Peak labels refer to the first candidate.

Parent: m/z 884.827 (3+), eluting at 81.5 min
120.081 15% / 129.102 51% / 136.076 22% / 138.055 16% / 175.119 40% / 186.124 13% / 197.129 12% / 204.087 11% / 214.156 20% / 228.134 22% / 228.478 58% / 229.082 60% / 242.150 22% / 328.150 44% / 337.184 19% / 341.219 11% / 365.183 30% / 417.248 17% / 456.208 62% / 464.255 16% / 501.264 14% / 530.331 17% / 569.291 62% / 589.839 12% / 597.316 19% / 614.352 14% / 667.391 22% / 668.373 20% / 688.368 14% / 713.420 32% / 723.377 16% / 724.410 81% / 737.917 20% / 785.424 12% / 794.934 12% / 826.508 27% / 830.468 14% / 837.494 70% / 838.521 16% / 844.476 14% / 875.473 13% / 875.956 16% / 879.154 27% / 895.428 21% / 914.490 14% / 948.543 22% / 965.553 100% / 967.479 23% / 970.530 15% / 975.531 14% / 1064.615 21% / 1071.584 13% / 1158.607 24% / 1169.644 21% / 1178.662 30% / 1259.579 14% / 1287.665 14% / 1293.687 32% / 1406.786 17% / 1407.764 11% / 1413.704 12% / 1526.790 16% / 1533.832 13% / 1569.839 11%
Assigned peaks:
mz,ion
175.12,y1+
417.25,y3+
530.33,y4+
667.39,y5+
724.41,y6+
837.49,y7+
965.55,y8+
1064.62,y9+
1178.66,y10+
589.84,y10++
1293.69,y11+
1406.79,y12+
1569.84,y13+
785.42,y13++
970.53,y16++
186.12,b2+
501.26,b5+
614.35,b6+
713.42,b7+
826.51,b8+
737.92,b13++
794.93,b14++
844.48,b15++
948.54,y8-NH3+
597.32,b6-NH3+
879.15,precursor-NH3+++
214.16,int(QL-CO)
228.13,int(VQ)
242.15,int(QL)
341.22,int(VQL)
136.08,imm Y
Candidate: KGISDLVLKEYLDNVQLGHILER (0.99)
Matched intensity: 51%; Species: Homo sapiens; Observed mass: 2651.459 Da; Order taken from the database: K1-G2, I3-D5, K9-E10, L21-E22

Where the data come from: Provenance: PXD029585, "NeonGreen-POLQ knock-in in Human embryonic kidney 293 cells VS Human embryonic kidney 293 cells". The sample was prepared from Homo sapiens. Conditions of this sample: strain: HEK-293T; material: nuclear extract; extract: mNeonGreen-Trap immunoprecipitation. Protein digestion was performed with trypsin. Measured on Orbitrap Exploris 480 (HCD).